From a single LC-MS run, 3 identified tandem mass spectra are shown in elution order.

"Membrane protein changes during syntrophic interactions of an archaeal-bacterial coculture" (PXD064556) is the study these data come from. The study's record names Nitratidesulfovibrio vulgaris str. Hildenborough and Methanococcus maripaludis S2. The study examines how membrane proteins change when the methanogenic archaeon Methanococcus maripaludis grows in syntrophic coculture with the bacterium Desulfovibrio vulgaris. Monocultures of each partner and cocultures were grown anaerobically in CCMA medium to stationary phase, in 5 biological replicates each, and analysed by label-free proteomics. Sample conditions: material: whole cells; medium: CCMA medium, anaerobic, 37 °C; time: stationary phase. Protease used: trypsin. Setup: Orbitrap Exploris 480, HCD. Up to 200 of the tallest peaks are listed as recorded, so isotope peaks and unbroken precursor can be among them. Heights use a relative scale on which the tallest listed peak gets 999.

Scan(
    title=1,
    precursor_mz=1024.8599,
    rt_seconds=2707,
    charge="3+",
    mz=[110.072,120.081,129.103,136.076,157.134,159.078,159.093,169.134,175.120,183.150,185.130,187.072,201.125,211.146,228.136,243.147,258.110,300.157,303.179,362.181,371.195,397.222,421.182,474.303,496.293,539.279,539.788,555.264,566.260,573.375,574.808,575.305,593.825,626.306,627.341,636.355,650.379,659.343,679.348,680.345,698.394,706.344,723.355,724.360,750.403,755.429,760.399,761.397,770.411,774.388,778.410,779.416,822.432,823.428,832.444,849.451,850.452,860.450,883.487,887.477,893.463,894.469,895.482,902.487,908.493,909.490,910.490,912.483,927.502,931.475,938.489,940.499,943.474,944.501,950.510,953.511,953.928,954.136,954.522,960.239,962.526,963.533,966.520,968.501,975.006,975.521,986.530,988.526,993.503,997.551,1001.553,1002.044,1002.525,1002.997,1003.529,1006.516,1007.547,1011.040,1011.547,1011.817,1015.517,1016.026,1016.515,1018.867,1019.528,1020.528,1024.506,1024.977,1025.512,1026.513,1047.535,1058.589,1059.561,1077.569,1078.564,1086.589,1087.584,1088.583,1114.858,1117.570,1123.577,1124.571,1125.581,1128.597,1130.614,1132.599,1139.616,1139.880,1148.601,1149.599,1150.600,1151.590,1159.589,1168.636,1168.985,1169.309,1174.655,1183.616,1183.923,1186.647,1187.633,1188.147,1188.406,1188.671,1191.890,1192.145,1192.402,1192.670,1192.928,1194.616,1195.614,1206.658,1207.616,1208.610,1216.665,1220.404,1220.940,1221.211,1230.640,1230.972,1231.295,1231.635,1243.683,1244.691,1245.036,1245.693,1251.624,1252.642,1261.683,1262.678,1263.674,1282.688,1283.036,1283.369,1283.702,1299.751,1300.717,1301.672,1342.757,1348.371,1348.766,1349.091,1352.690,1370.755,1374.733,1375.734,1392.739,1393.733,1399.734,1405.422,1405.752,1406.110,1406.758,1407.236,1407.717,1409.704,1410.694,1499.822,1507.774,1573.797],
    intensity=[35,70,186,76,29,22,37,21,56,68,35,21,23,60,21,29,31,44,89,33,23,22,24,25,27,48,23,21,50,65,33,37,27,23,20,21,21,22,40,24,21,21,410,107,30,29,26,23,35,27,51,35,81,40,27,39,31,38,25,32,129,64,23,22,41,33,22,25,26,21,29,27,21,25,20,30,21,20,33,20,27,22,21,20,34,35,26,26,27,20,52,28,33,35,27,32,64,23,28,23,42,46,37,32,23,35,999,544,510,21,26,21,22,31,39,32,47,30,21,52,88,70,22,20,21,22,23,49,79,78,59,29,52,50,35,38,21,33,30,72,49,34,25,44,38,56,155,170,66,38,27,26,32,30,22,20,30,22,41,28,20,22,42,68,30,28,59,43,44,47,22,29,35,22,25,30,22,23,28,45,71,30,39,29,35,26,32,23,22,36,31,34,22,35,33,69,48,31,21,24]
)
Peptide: KMPIWVANFVLAEYGTGAVMAVPAHDQR with an M+1 precursor 99%
Calculated mass: 3070.5521 Da | Protein: Leucine--tRNA ligase (leuS, Q72CT7) | Species: Nitratidesulfovibrio vulgaris
Matched peaks:
y6	723.355
y8	893.463
y6 iso1	724.360
y2	303.179
y10	1123.577
y7	822.432
imm. Y	136.076
b10	1186.647
y10 iso1	1124.571
imm. F	120.081
y14	1409.704
y8 iso1	894.469
y12	1251.624
y1	175.120
b10-H2O	1168.636
b9	1087.584
b19-H2O++ iso1	1016.026
b19-H2O++	1015.517
y7 iso1	823.428
y13	1352.690
b15++	860.450
y11	1194.616
imm. W	159.093
imm. H	110.072
b18++	975.006
y6++	362.181
prec-NH3+++	1018.867
b13	1499.822
b13++	750.403
b11	1299.751
b9 iso1	1088.583
b6	755.429
b11-NH3	1282.688
b12	1370.755
b8	940.499
b10++	593.825
int. PIWV	496.293
y11 iso1	1195.614
b11-NH3 iso1	1283.702
int. PAHD	421.182
y24++	1301.672
y5	626.306
y10 iso2	1125.581
int. PIW	397.222
y4	555.264
y18++	943.474
int. GAV	228.136
b11++	650.379

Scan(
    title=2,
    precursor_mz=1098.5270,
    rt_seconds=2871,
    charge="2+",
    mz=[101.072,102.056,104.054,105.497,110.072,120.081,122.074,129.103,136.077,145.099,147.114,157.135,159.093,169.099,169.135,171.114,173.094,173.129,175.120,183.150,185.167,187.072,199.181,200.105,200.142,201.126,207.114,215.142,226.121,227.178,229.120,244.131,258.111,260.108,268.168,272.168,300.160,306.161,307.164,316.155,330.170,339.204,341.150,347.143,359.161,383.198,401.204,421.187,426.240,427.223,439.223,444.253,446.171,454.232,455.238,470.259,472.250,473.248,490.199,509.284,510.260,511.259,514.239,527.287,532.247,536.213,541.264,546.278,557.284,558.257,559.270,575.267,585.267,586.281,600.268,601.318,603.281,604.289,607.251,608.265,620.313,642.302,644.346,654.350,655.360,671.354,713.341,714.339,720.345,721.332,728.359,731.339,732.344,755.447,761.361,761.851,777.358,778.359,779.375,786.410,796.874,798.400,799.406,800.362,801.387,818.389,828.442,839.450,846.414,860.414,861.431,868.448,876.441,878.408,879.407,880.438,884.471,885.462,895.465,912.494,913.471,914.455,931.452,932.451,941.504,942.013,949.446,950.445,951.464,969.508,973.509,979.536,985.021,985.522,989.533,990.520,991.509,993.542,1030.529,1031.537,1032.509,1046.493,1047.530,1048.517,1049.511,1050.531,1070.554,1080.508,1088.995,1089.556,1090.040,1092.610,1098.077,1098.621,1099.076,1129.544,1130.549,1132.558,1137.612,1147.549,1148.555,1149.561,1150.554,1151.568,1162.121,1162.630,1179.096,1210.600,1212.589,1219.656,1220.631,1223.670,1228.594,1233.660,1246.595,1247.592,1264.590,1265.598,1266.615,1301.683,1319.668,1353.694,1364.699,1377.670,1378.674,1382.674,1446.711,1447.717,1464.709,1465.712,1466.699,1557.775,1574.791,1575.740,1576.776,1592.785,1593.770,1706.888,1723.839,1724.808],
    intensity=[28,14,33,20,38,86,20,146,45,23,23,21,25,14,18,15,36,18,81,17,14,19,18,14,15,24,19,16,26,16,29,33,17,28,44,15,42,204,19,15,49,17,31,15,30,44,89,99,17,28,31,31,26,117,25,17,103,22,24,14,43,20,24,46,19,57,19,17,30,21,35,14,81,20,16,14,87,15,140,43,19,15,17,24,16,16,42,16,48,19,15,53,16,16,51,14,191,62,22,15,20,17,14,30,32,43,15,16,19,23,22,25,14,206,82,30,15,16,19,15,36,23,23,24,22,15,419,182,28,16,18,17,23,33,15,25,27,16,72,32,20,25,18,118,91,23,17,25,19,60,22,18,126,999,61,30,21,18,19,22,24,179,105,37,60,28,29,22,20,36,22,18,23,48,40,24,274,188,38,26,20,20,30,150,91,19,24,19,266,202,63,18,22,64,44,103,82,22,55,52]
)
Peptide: ATLDAMQSLDTVATGLADDMR with an M+1 precursor 99%
Calculated mass: 2194.0246 Da | Protein: Methyl-accepting chemotaxis protein (DVU_0344, Q72F70) | Species: Nitratidesulfovibrio vulgaris
Matched peaks:
y9	949.446
y12	1264.590
y14	1464.709
y8	878.408
y2	306.161
y14 iso1	1465.712
y7	777.358
y12 iso1	1265.598
y9 iso1	950.445
y11	1149.561
y13	1377.670
y5	607.251
y10	1048.517
b5-H2O	454.232
y11 iso1	1150.554
b5	472.250
y15	1592.785
y3	421.187
y13 iso1	1378.674
b4	401.204
b6	603.281
y8 iso1	879.407
y1	175.120
b6-H2O	585.267
y15-NH3	1575.740
y7 iso1	778.359
y4	536.213
y16	1723.839
b7	731.339
int. TLD	330.170
y6	720.345
b4-H2O	383.198
b3-H2O	268.168
b8	818.389
b7-H2O	713.341
b12	1246.595
b2	173.094
imm. M	104.054
b8-H2O	800.362
b11-H2O	1129.544
int. LD	229.120
int. MQ	260.108
imm. Q	101.072
int. DAMQ	446.171
b10	1046.493
b5-H2O iso1	455.238
b9 iso1	932.451
int. SL	201.126
b11 iso1	1148.555
y14-H2O	1446.711
b12 iso1	1247.592
b9	931.452
a2	145.099
b12-H2O	1228.594
b11	1147.549
b11-H2O iso1	1130.549
y15++	796.874
y14-H2O iso1	1447.717
int. DA	187.072
y2 iso1	307.164
int. SL-CO	173.129
b7 iso1	732.344
b7-H2O iso1	714.339
int. TL	215.142
int. MQS	347.143
b6 iso1	604.289
int. VA	171.114

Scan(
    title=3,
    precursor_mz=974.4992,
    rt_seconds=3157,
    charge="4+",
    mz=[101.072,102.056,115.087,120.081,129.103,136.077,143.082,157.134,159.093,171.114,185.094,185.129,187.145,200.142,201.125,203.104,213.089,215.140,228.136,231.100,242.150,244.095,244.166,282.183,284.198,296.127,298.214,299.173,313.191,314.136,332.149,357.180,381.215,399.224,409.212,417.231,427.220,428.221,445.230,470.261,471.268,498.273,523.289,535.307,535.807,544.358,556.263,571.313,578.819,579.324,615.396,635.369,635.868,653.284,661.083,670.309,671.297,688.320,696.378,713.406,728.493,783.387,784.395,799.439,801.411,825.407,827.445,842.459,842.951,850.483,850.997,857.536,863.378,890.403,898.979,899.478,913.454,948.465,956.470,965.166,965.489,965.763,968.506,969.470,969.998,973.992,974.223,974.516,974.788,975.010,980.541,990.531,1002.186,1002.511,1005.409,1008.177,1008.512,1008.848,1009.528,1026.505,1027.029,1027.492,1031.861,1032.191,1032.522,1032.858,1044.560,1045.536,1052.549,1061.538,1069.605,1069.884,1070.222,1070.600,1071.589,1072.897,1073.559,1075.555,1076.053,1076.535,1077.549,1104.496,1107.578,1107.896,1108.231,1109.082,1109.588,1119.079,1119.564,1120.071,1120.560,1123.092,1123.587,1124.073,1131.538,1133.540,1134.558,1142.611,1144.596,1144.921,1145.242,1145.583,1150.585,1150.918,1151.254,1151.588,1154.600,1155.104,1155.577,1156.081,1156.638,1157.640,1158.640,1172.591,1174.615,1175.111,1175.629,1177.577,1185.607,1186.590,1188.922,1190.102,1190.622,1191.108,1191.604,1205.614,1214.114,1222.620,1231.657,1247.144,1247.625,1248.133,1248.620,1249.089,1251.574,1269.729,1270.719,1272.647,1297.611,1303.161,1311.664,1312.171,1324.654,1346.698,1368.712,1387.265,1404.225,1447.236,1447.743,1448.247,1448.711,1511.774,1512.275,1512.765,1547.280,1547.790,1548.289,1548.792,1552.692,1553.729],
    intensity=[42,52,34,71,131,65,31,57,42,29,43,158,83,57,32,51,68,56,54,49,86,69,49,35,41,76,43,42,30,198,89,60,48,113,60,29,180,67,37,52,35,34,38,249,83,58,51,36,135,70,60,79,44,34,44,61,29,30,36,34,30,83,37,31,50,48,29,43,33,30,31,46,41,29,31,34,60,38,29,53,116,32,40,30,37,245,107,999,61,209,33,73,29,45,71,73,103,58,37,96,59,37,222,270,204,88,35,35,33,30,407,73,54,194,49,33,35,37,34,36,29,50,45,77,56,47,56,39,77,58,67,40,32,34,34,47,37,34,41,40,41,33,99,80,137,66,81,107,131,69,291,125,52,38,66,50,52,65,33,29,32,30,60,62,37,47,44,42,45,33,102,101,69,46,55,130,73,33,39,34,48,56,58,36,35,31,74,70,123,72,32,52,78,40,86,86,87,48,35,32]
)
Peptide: ETTIENIAESDETLMEKYLEEGVLSPDELAAGLRK with an M+1 precursor 90%
Calculated mass: 3892.9140 Da | Protein: Elongation factor G (DVU_0881, Q72DP8) | Species: Nitratidesulfovibrio vulgaris
Matched peaks:
y10	1069.605
y11	1156.638
y28+++ iso1	1032.191
y10++	535.307
y28+++	1031.861
y28+++ iso2	1032.522
b3-H2O	314.136
y10 iso1	1070.600
b4-H2O	427.220
int. IA	185.129
y31+++ iso2	1151.254
y11++	578.819
y1-H2O	129.103
y12	1269.729
y11 iso1	1157.640
y26++ iso1	1447.743
y27+++ iso1	1008.512
y31+++	1150.585
b3	332.149
y28+++ iso3	1032.858
y28++ iso2	1548.289
int. AGL	242.150
y28++	1547.280
y28++ iso1	1547.790
b7-H2O	783.387
int. TI-CO	187.145
y10++ iso1	535.807
y31+++ iso1	1150.918
y12++	635.369
y27++ iso1	1512.275
y27+++	1008.177
y26++ iso2	1448.247
y11++ iso1	579.324
y26++	1447.236
int. EN	244.095
b2-H2O	213.089
int. ENIA	428.221
y21++	1174.615
y31+++ iso3	1151.588
imm. Y	136.077
b6-H2O	670.309
int. IEN	357.180
y6	615.396
y27+++ iso2	1008.848
y5	544.358
int. IA-CO	157.134
y3-NH3++	200.142
y20++ iso1	1109.588
int. TI	215.140
int. NI	228.136
y26+++	965.166
a1	102.056
y11 iso2	1158.640
y27++	1511.774
a2	203.104
b5-H2O	556.263
b7	801.411
y21++ iso1	1175.111
b2	231.100
y28++ iso3	1548.792
y20++	1109.082
y8	857.536
y30+++	1107.578
y12++ iso1	635.868
int. SP	185.094
y16++	842.459
int. NIA	299.173
y27++ iso2	1512.765
b7-H2O iso1	784.395
prec-NH3++++	969.998
b4	445.230
y19++	1044.560
int. AA-CO	115.087
y14++	713.406
y18++	980.541
int. LS	201.125
int. AA	143.082
y7	728.493
int. LAAG	313.191
b6	688.320
int. GL	171.114
b6-NH3	671.297